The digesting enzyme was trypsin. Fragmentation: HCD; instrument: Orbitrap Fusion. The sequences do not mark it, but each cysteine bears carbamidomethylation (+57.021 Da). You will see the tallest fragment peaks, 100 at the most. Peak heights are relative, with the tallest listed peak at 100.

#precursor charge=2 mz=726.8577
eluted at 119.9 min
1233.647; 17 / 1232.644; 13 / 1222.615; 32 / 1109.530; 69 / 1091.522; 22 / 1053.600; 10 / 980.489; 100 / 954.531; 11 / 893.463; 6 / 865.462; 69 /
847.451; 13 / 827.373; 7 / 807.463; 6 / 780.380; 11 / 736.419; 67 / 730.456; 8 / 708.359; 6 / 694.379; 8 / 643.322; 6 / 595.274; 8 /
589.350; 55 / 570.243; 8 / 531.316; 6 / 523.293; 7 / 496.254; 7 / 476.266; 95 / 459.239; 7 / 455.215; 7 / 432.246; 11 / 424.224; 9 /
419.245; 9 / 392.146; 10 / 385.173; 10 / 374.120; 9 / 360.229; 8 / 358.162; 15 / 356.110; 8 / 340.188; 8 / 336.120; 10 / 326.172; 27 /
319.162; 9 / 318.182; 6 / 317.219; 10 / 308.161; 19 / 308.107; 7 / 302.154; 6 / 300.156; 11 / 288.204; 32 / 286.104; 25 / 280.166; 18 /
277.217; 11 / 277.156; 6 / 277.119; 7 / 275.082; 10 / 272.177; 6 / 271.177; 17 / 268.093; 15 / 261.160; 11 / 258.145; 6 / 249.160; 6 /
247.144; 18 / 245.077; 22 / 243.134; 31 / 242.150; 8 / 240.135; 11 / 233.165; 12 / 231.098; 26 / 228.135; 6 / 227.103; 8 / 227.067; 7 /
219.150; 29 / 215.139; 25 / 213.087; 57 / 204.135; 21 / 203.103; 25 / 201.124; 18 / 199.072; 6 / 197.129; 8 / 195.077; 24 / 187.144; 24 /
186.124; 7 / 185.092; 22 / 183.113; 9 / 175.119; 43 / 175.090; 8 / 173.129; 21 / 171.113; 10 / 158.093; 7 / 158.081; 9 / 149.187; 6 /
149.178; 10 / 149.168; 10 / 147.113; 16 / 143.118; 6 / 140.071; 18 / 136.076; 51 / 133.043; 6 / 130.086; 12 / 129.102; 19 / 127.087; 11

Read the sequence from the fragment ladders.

In neutral form, the 2+ precursor at m/z 726.8577 has a mass of 1451.701 Da.

The y series goes from the C-terminus, and its starting value is water plus a proton (19.018):
y1 175.119: +156.101 = R
y2 288.204: +113.085 = L/I
y3 419.245: +131.041 = M
y4 476.266: +57.021 = G
y5 589.350: +113.084 = L/I
y6 736.419: +147.069 = F
y7 865.462: +129.043 = E
y8 980.489: +115.027 = D
y9 1109.530: +129.041 = E
y10 1222.615: +113.085 = L/I
From the final y ion to the full peptide (MH+): 230.09 = a gap consistent with E + T, or M + V

The steps fix [gap 230.09]LEDEFLGMLR, where a mass stands for residues that they leave open. L stands for leucine or isoleucine, which have the same mass.

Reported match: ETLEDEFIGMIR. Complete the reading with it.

230.09 Da is ET, whose residues add up to 230.090.
Whole peptide: calculated 1451.697 Da, measured 1451.701.

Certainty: 0.99
Fragment assignments: 143.118 IG-CO internal, 158.093 y1-NH3, 171.113 IG internal, 175.119 y1, 187.144 TL-CO internal, 197.129 TL-H2O internal, 203.103 a2, 213.087 b2-H2O, 215.139 TL internal, 227.067 ED-H2O internal, 231.098 b2, 233.165 FI-CO internal, 243.134 LE internal, 245.077 ED internal, 261.160 FI internal, 271.177 y2-NH3, 277.119 EF internal, 288.204 y2, 302.154 IGM internal, 318.182 FIG internal, 326.172 b3-H2O, 356.110 EDE-H2O internal, 358.162 LED internal, 374.120 EDE internal, 392.146 DEF internal, 419.245 y3, 424.224 y7-H2O^2, 455.215 b4-H2O, 459.239 y4-NH3, 476.266 y4, 570.243 b5-H2O, 589.350 y5, 736.419 y6, 847.451 y7-H2O, 865.462 y7, 980.489 y8, 1091.522 y9-H2O, 1109.530 y9, 1222.615 y10
Probably mixed in: FVLFCNYPELIHFSYAR (3+), giving 247.144 b2, 360.229 b3, 496.254 y4, 643.322 y5, 780.380 y6, 893.463 y7, 1232.644 y10